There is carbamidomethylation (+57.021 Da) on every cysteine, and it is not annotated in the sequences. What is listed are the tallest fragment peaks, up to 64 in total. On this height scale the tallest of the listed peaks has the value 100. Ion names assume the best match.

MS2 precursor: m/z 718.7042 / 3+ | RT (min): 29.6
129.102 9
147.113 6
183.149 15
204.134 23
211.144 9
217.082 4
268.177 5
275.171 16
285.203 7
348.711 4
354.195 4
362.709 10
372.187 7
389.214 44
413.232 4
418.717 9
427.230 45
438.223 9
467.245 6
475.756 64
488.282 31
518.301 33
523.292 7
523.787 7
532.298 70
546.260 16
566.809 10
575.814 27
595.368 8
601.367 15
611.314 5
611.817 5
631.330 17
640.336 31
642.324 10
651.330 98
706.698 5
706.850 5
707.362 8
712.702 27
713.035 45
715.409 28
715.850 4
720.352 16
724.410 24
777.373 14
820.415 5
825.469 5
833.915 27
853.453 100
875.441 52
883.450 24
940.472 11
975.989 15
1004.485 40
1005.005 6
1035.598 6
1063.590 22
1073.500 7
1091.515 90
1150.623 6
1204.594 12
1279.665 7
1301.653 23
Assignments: y1-H2O+ at 129.102, y1+ at 147.113, PL-CO internal at 183.149, y2+ at 204.134, PL internal at 211.144, SE internal at 217.082, b2-NH3+ at 268.177, y3+ at 275.171, b2+ at 285.203, b6-NH3++ at 354.195, b6++ at 362.709, y4-NH3+ at 372.187, y4+ at 389.214, b7-NH3++ at 418.717, b7++ at 427.230, y8++ at 438.223, b8-NH3++ at 467.245, b8++ at 475.756, y5+ at 488.282, b9-H2O++ at 523.292, b9-NH3++ at 523.787, b9++ at 532.298, y10++ at 546.260, b10-H2O++ at 566.809, b10++ at 575.814, b5+ at 595.368, y6+ at 601.367, b11-H2O++ at 631.330, b11++ at 640.336, y12-H2O++ at 642.324, y12++ at 651.330, y13-H2O++ at 706.850, parent-H2O+++ at 712.702, parent-NH3+++ at 713.035, y7+ at 715.409, y13++ at 715.850, b12++ at 720.352, b6+ at 724.410, b13++ at 777.373, b14++ at 833.915, b7+ at 853.453, y8+ at 875.441, b15++ at 883.450, b16++ at 940.472, b17++ at 975.989, y9+ at 1004.485, a9+ at 1035.598, b9+ at 1063.590, y10-H2O+ at 1073.500, y10+ at 1091.515, b10+ at 1150.623, y11+ at 1204.594, b11+ at 1279.665, y12+ at 1301.653
Rank 1: KRPNVEEPLSECNLVNAGK (0.99)
Chemical formula: C90H152N28O31S
Precursor mass error: +0.4 ppm
Explained intensity: 94%
Measured neutral mass: 2153.091 Da
Residues whose order the peaks leave open: K1-R2, P3-V5

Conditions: Recorded for this sample: run type: standard. Fragmentation mode: HCD. These are synthetic peptides, not a digest.